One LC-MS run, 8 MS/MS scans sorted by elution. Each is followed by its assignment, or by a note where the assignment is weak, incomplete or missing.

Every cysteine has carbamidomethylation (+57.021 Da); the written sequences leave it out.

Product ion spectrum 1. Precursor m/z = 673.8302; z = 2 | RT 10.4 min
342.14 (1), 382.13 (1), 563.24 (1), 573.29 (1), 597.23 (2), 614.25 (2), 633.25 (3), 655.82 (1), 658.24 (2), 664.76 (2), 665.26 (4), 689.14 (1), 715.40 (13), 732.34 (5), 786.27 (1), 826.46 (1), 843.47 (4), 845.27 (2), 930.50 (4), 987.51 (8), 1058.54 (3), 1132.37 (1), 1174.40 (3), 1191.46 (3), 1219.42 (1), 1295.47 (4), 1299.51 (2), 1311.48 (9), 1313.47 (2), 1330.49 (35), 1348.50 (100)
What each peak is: 715.40 (y7) | 987.51 (y10) | 843.47 (y8) | 930.50 (y9) | 1058.54 (y11) | 614.25 (b7-H2O) | 573.29 (y12++) | 826.46 (y8-NH3) | 342.14 (b4-H2O)
Match: NSSAGSQPSIATAR, probability 0.90
Backbone bonds with an ion: 6 of 13
Source protein: CRAL-TRIO domain-containing protein (PDIGIT_LOCUS14380, A0A9W4UU41)

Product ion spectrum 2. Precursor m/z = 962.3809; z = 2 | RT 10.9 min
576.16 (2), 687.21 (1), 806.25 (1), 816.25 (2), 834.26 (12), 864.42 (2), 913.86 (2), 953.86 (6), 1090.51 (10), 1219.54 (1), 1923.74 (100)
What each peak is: 834.26 (b7) | 1090.51 (y11) | 953.86 (parent-NH3++) | 864.42 (y9) | 816.25 (b7-H2O) | 687.21 (b6-H2O) | 1219.54 (y12)
Match: TEDDDEEPESGSNEVSGK, probability 0.60

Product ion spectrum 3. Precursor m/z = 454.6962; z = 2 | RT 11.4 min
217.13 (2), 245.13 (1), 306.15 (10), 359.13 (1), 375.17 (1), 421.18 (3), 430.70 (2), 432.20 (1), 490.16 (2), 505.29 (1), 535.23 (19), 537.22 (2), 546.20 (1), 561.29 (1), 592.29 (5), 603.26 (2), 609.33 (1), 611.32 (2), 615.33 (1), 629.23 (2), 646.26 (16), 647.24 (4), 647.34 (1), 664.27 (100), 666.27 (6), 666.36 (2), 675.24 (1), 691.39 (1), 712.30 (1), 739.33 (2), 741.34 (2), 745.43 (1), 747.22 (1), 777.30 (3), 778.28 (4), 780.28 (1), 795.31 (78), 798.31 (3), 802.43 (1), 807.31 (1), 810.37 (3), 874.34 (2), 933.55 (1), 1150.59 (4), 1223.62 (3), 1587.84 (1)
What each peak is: 664.27 (y5) | 795.31 (y6) | 535.23 (y4) | 646.26 (y5-H2O) | 306.15 (y2) | 647.24 (y5-NH3) | 778.28 (y6-NH3) | 777.30 (y6-H2O) | 421.18 (y3) | 217.13 (a2) | 245.13 (b2)
Match: LMENDMR, probability 0.99
Backbone bonds with an ion: 5 of 6
Source protein: 26S proteasome regulatory subunit 6A (PDIGIT_LOCUS13482, A0A9W4UT85)

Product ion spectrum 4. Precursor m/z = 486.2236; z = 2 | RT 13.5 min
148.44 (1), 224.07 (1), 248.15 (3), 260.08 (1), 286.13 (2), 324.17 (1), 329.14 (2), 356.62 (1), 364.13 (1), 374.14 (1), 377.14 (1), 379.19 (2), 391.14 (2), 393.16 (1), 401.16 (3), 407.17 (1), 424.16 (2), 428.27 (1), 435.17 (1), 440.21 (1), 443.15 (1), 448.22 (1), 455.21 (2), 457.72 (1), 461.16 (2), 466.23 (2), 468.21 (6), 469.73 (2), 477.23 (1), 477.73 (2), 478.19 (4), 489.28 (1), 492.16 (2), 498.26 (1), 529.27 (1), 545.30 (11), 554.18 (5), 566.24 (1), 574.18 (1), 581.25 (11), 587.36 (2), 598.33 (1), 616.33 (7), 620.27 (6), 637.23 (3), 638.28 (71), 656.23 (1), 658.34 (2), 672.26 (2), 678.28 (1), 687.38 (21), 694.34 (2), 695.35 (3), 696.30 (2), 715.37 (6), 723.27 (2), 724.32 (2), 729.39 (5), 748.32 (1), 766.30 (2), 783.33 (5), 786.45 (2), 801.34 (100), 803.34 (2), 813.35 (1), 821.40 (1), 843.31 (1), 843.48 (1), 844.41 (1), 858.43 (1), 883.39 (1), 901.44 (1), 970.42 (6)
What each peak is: 801.34 (y7) | 638.28 (y6) | 581.25 (y5) | 620.27 (y6-H2O) | 783.33 (y7-H2O) | 466.23 (y4) | 379.19 (y3) | 457.72 (y8++) | 448.22 (y4-H2O) | 260.08 (int GDS)
Match: GLYGDSMTK, probability 0.99
Backbone bonds with an ion: 6 of 8
Source protein: 1,3-beta-glucanosyltransferase (PDIGIT_LOCUS5878, A0A9W4UDD3)

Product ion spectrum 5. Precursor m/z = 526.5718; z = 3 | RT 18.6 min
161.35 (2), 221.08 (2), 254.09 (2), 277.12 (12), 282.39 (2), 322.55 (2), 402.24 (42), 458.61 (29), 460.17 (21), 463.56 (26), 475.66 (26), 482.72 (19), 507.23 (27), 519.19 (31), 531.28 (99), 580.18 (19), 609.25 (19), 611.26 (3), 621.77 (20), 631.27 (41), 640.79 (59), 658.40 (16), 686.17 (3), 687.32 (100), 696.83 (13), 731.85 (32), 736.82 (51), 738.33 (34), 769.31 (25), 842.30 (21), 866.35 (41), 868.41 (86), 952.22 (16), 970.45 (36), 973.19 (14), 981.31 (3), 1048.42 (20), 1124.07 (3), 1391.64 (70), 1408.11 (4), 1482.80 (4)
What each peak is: 687.32 (y13-H2O++) | 531.28 (y5) | 868.41 (y8) | 1391.64 (y13) | 402.24 (y4) | 631.27 (y12-NH3++) | 866.35 (b9-H2O) | 731.85 (y14++) | 609.25 (b6) | 611.26 (y11++)
Match: DALGDHTSSYEGLGR, probability 0.90
Backbone bonds with an ion: 7 of 14
Source protein: Magnesium transporter (PDIGIT_LOCUS1390, A0A9W4U2S4)

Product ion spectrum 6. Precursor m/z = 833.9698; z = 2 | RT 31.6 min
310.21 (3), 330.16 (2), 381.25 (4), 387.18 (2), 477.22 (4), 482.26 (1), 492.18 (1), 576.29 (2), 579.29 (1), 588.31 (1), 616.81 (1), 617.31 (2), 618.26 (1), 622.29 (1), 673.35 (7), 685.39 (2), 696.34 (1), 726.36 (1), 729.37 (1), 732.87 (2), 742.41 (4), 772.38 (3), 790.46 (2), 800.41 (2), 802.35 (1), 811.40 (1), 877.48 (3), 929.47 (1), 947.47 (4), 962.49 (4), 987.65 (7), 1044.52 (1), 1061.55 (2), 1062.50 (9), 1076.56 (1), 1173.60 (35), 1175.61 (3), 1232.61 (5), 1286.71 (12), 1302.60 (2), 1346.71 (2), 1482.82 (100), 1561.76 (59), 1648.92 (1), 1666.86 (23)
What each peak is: 1482.82 (y14) | 1173.60 (y11) | 1286.71 (y12) | 477.22 (y4) | 381.25 (b4) | 877.48 (y8) | 576.29 (y5) | 1076.56 (y10)
Match: AIPVLPAQSLTVDSQK, probability 0.90
Backbone bonds with an ion: 7 of 15
Source protein: Histidine biosynthesis trifunctional protein (PDIGIT_LOCUS12493, A0A9W4XYA3)

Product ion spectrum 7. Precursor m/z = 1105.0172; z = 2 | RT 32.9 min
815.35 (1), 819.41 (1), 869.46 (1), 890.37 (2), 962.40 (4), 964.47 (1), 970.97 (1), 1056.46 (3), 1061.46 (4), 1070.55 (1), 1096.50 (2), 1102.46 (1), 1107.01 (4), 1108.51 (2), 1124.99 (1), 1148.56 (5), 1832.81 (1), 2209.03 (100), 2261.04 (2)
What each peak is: 2209.03 (parent) | 1148.56 (y11) | 962.40 (b8) | 1061.46 (b9) | 1096.50 (parent-NH3++) | 1832.81 (b17) | 815.35 (b7)
Match: IEQAEDEFVGQTEEAVGVMK, probability 0.60

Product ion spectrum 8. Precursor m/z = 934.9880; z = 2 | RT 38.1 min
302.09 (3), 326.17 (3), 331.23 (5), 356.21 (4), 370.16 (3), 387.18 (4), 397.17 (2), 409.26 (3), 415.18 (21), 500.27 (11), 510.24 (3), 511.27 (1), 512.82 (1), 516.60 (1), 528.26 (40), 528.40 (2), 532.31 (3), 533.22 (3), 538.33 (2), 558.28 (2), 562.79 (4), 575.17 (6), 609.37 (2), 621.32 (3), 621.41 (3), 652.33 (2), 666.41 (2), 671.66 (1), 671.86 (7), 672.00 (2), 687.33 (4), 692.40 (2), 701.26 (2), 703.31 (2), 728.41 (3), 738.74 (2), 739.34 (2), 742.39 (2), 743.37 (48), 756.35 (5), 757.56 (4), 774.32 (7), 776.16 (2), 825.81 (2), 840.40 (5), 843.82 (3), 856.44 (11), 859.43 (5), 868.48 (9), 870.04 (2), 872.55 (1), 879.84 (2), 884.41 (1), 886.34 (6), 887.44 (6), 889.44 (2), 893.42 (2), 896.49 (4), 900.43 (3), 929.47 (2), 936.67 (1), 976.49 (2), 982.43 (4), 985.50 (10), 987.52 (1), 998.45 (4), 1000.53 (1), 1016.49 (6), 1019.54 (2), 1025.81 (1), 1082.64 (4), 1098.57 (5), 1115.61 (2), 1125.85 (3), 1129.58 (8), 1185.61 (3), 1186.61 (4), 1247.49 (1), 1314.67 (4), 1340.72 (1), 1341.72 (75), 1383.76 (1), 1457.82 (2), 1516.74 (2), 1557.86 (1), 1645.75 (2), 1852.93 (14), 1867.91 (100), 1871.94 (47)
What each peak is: 1341.72 (y12) | 528.26 (b5) | 415.18 (b4) | 331.23 (y3) | 1098.57 (y10-NH3) | 387.18 (a4) | 510.24 (b5-H2O) | 302.09 (b3) | 1115.61 (y10) | 397.17 (b4-H2O) | 872.55 (y8)
Match: ADDLLPEENDTVLLALK, probability 0.90
Backbone bonds with an ion: 6 of 16
Source protein: Cytochrome b-c1 complex subunit 7 (PDIGIT_LOCUS11425, A0A9W4UP93)

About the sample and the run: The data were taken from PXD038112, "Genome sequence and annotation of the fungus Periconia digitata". The sample comes from Periconia digitata. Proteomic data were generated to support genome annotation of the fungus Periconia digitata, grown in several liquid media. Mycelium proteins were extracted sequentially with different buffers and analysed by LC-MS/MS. Sample details: strain: Y3 (CNCM I-4278); material: mycelium. Protein cleavage by trypsin. Recorded on timsTOF Pro.